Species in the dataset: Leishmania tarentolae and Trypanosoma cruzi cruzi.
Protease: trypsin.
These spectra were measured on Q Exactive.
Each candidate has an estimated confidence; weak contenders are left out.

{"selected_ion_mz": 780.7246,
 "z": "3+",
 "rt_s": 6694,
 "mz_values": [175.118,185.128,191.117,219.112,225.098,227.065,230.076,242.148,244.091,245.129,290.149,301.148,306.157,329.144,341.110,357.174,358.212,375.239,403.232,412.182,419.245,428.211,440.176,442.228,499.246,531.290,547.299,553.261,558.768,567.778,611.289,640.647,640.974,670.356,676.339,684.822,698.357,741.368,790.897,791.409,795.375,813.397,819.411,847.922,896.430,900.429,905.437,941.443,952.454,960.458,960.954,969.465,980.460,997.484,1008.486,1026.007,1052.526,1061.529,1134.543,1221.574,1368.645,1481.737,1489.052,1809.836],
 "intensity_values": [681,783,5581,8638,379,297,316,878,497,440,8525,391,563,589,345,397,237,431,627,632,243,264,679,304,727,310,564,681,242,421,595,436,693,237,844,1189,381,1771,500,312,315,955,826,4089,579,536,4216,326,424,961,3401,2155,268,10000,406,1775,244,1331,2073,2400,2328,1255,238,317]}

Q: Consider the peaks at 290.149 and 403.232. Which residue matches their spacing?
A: A residue mass of 113.084, that of leucine or isoleucine (L/I), matches the observed gap of 113.083.

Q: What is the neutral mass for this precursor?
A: A neutral mass of 2339.152 Da follows from (m/z − 1.00728) × 3.

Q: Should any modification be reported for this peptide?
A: No modifications to list.

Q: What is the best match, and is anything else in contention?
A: AFALQDGGVLFSHPSHEQIMR, confident

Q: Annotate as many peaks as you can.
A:
175.118	y(1)
185.128	AL internal
191.117	a(2)
219.112	b(2)
225.098	SH internal
230.076	DGG internal
242.148	LQ internal
244.091	QD internal
245.129	IM internal
290.149	b(3)
306.157	y(2)
329.144	DGGV internal
357.174	LQD internal
375.239	a(4)
403.232	b(4)
419.245	y(3)
428.211	ALQD internal
499.246	y(8)++
531.290	b(5)
547.299	y(4)
558.768	y(9)-H2O++
567.778	y(9)++
611.289	y(10)++
676.339	y(5)
684.822	y(11)++
741.368	y(12)++
790.897	y(13)++
813.397	y(6)
819.411	y(14)++
847.922	y(15)++
896.430	y(16)-H2O++
900.429	y(7)
905.437	y(16)++
952.454	b(18)-H2O++
960.458	y(17)-H2O++
960.954	y(17)-NH3++
969.465	y(17)++
980.460	y(8)-NH3
997.484	y(8)
1026.007	y(18)++
1052.526	y(19)-H2O++
1061.529	y(19)++
1134.543	y(9)
1221.574	y(10)
1368.645	y(11)
1481.737	y(12)